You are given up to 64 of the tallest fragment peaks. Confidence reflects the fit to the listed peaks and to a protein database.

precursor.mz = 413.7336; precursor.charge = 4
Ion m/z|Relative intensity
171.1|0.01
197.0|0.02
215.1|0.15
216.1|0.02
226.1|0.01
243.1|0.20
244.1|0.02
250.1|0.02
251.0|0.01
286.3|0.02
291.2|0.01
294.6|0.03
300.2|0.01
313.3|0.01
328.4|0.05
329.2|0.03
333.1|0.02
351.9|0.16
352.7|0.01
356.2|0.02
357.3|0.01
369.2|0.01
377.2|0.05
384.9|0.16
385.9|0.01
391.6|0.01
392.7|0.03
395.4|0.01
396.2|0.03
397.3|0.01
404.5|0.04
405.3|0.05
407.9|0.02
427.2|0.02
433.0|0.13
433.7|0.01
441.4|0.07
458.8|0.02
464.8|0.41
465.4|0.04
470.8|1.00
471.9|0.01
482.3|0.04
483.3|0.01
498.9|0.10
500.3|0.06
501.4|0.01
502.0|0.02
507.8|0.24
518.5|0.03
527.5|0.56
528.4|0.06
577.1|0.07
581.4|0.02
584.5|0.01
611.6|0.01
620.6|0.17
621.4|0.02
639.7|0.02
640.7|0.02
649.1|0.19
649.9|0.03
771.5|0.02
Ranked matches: {"LELGSVGDIIHRGGTK": 0.99}
Chemical formula: C71H122N22O23 | Monoisotopic mass: 1650.9053 Da | Precursor mass error: -0.0 ppm | Intensity explained: 78% | Backbone bonds with an ion: 7 of 15 | Observed mass: 1650.905 Da | Order taken from the database: L1-E2, I9-K16
Assignments: 470.8 y14 3+, 527.5 y10 2+, 464.8 y14-H2O 3+, 507.8 y15-H2O 3+, 243.1 b2, 649.1 y13 2+, 620.6 y12 2+, 384.9 y7 2+ or y11 3+, 351.9 y10 3+, 215.1 a2, 433.0 y13 3+ or y8-NH3 2+, 498.9 y9 2+, 577.1 y11 2+, 441.4 y8 2+, 482.3 b5-H2O, 356.2 b3, 771.5 b8, 483.3 b5-H2O 13C

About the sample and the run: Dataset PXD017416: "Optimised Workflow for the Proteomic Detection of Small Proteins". The sample comes from Bacillus subtilis subsp. subtilis str. 168. The sample: strain: 168 trp+; material: cells; extract: Lys-C digest; method: LTQ Orbitrap Elite, CID. Fragmentation used: CID. Low-resolution MS/MS; allow 0.5 m/z on fragment masses.